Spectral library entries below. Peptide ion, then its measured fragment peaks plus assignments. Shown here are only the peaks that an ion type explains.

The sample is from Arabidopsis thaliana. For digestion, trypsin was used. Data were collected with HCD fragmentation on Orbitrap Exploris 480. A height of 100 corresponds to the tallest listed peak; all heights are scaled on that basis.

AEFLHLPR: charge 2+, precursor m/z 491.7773
120.081 53 immonium F
173.093 41 a2
175.119 13 y1
201.088 57 b2
223.156 5 internal LH-CO
233.166 11 internal FL-CO
249.124 3 internal EF-CO
251.151 13 internal LH
254.162 1 y2-H2O
255.146 7 y2-NH3
261.161 2 internal FL
261.662 54 y4^2
272.173 39 y2
277.119 3 internal EF
318.204 17 y5^2
320.161 1 a3
330.145 1 b3-H2O
348.156 28 b3
364.235 4 internal LHL
368.230 2 y3-NH3
385.257 40 y3
391.738 26 y6^2
398.220 9 internal FLH
433.245 2 a4
447.254 12 y7-H2O^2
456.260 9 y7^2
461.243 2 b4
505.289 3 y4-NH3
511.304 4 internal FLHL
522.316 100 y4
527.262 1 internal EFLH
570.305 7 a5
598.300 8 b5
618.374 1 y5-NH3
635.400 48 y5
683.390 2 a6
711.385 4 b6
765.444 2 y6-NH3
782.469 59 y6
893.503 1 y7-H2O
911.512 6 y7
Reliability: near certain